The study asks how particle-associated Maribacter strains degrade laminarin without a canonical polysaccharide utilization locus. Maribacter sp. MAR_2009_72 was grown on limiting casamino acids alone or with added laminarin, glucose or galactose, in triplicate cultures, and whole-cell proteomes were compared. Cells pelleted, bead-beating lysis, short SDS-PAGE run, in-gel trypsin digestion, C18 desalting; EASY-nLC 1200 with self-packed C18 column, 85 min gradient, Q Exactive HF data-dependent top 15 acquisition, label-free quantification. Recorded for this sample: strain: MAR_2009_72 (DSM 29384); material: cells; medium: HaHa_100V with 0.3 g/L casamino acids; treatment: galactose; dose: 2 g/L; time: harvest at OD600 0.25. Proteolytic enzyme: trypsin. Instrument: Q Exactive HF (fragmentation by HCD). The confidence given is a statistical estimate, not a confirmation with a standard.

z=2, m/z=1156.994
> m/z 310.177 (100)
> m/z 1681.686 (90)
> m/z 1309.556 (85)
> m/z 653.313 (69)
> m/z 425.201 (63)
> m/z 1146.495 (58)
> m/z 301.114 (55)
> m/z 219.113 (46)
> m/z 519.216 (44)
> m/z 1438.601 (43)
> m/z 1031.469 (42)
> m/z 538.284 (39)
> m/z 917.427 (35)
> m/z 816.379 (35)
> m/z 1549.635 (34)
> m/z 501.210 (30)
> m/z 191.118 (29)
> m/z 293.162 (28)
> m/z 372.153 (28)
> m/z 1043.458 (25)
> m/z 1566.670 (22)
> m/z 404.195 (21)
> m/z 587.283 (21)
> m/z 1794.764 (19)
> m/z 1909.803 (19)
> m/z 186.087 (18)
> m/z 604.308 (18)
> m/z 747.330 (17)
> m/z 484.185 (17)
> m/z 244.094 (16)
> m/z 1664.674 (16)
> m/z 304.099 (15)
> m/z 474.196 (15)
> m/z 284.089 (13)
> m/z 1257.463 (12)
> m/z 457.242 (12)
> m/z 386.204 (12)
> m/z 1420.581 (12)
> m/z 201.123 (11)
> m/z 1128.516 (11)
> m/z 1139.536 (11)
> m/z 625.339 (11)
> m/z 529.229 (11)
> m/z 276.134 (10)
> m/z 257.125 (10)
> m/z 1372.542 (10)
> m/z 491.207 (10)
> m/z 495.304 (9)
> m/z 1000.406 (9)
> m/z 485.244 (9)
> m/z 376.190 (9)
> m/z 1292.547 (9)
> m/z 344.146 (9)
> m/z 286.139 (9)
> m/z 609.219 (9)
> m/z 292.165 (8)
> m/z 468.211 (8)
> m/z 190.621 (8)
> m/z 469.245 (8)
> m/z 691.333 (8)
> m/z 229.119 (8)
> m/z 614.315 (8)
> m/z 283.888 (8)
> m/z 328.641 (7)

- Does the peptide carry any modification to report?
  None.

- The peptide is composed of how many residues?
  19 residues in total.

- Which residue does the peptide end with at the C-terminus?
  Lysine, symbol K.

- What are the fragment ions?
  y2 +YK (310.18), y3 +D (425.20), y4 +I (538.28), y5 +D (653.31), y6 +Y (816.38), y7 +T (917.43), y8 +N (1031.47), y9 +D (1146.50), y10 +Y (1309.56), y11 +E (1438.60), y12 +Q (1566.67), y13 +D (1681.69), y14 +I (1794.76), y15 +D (1909.80), b2 +FA (219.11), b3 +G (276.13), b4 +Q (404.20), b5 +D (519.22), b7 +ID (747.33), y2-H2O (292.17), y11-H2O (1420.58), y12-NH3 (1549.64), y13-NH3 (1664.67), b5-H2O (501.21), a2 (191.12), int(GQ) (186.09), int(DI-CO) (201.12), int(DI) (229.12), int(QD) (244.09), int(AGQ) (257.13), int(GQD) (301.11), int(DID) (344.15), int(AGQD) (372.15)

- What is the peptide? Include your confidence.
    FAGQDIDQEYDNTYDIDYK 99%